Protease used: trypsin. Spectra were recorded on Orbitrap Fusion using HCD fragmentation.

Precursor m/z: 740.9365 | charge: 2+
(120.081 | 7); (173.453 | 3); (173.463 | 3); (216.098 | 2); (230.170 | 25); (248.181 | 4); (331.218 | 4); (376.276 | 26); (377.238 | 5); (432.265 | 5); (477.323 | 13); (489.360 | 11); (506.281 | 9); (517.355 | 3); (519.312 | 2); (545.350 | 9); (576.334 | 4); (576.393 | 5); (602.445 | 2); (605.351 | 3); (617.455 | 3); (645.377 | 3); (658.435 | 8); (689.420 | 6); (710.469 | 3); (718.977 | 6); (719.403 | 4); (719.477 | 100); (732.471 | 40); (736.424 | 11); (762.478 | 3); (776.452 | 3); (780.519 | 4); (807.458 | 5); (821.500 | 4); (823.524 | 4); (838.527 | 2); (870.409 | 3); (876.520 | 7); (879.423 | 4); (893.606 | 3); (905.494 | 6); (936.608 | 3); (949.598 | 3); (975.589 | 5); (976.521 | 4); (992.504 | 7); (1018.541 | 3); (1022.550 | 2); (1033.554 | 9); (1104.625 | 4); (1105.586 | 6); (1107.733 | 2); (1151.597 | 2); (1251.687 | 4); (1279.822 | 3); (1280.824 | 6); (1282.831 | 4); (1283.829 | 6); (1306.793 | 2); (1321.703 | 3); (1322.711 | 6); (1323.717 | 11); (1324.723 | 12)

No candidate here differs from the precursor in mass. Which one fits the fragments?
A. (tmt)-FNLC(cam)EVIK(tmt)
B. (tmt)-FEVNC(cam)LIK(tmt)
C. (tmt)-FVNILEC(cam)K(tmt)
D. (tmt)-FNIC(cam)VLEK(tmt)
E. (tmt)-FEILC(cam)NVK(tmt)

B, sequence (tmt)-FEVNC(cam)LIK(tmt). Matched b and y ions stand at 6 for A, 13 for B, 4 for C, 4 for D and 6 for E.

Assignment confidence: high, 99%
Labelled peaks: F immonium = 120.08, cleaved tag = 230.17, y1 = 376.28, b1 = 377.24, y2 = 489.36, b2 = 506.28, y3 = 602.45, b3 = 605.35, y4 = 762.48, y5 = 876.52, b5 = 879.42, y6 = 975.59, b6 = 992.50, y7 = 1104.63, b7 = 1105.59